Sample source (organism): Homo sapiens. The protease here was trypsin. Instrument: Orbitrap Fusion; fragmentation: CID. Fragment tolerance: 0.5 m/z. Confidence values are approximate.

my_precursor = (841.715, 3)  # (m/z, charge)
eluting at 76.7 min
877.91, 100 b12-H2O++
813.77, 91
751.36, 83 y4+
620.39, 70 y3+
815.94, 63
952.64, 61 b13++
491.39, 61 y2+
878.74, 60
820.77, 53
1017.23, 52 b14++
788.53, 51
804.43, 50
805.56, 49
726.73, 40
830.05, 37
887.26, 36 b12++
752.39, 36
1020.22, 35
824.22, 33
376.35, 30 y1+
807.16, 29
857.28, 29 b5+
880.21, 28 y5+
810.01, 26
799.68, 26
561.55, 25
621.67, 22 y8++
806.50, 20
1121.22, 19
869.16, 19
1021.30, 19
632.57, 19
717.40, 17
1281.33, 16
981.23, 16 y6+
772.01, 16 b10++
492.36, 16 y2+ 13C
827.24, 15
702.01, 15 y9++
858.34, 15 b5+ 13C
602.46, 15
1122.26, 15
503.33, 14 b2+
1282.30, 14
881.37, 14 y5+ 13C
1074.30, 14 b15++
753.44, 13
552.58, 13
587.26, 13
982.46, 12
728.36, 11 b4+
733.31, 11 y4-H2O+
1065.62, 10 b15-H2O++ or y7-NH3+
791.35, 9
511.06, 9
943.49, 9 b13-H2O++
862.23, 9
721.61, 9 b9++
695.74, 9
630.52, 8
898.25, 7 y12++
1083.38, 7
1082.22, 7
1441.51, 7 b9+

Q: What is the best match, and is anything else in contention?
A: [+229.1629]-IC[+57.0215]PQEYTC[+57.0215]C[+57.0215]TTEMEDK[+229.1629], very strong

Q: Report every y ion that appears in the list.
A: y1, y2, y3, y4, y5, y6, y8, y9 and y12.

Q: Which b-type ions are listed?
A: b2, b4, b5, b9, b10, b12, b13, b14 and b15.